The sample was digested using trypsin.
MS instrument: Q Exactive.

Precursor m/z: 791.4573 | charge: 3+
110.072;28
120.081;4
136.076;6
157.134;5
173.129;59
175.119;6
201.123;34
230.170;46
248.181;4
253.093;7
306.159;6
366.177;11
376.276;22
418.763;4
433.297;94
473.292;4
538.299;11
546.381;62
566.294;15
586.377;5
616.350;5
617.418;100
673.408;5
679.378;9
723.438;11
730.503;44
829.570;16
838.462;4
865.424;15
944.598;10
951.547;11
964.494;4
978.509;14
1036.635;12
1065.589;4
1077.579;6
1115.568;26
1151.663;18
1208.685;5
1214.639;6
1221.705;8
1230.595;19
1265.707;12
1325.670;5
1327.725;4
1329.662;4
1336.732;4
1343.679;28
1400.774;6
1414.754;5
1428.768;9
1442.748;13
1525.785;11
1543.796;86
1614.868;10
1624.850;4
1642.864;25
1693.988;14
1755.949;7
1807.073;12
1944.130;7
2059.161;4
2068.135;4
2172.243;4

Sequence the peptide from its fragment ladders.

The precursor's neutral mass is 2371.350 Da, given m/z 791.4573 and charge 3+.

y series, C-terminal residue first, counted from water plus a proton (19.018):
y1 376.276: +357.258 = K(+229.16)
y2 433.297: +57.021 = G
y3 546.381: +113.084 = L/I
y4 617.418: +71.037 = A
y5 730.503: +113.085 = L/I
y6 829.570: +99.067 = V
y7 944.598: +115.028 = D
y? 1221.705: +277.107 = a gap that fits N + Y (order open)
y? 1336.732: +115.027 = D
y? 1693.988: +357.256 = K(+229.16)
y? 1807.073: +113.085 = L/I
y? 1944.130: +137.057 = H
y? 2059.161: +115.031 = D
y? 2172.243: +113.082 = L/I
Last y ion to whole peptide (MH+): 200.11 = a gap that fits L/I + S, or T + V (order open)

b series, reading in from the N-terminus, initial value a proton (1.007):
b2 201.123: +200.116 = a gap that fits L/I + S, or T + V (order open)
b? 566.294: +365.171 = a gap, not read here
b? 679.378: +113.084 = L/I
b? 1036.635: +357.257 = K(+229.16)
b? 1151.663: +115.028 = D
b? 1208.685: +57.022 = G
b? 1265.707: +57.022 = G
b? 1428.768: +163.061 = Y
b? 1543.796: +115.028 = D
b? 1642.864: +99.068 = V
b? 1755.949: +113.085 = L/I

Combined: <gap 200.116>LDHLK[TMT6plex]DGGYDVLALGK[TMT6plex]. These steps give only the mass of each gap. L = Leu or Ile.

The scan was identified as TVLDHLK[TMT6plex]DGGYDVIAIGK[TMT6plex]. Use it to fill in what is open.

The gap of 200.116 is TV, calculated 200.116.
Peptide mass: 2371.352 Da (calculated).

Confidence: near certain
Peak annotations: y4 = 617.418, y2 = 433.297, b12 = 1543.796, y3 = 546.381, a2 = 173.129, cleaved tag = 230.170, y5 = 730.503, b2 = 201.123, immonium H = 110.072, b13 = 1642.864, y1 = 376.276, b8 = 1151.663, y6 = 829.570, b5 = 566.294, y12 = 1693.988, b10 = 1265.707, b7 = 1036.635, y13 = 1807.073, a5 = 538.299, internal LDH = 366.177, b12-H2O = 1525.785, internal DHLK[TMT6plex] = 723.438, a13 = 1614.868, y7 = 944.598, b11 = 1428.768, b6 = 679.378, y10 = 1221.705, y14 = 1944.130, b14 = 1755.949, internal DH = 253.093, a11 = 1400.774, immonium Y = 136.076, b9 = 1208.685, internal LK[TMT6plex]D = 586.377, y11 = 1336.732, y16 = 2172.243, y15 = 2059.161, internal K[TMT6plex]D = 473.292, b13-H2O = 1624.850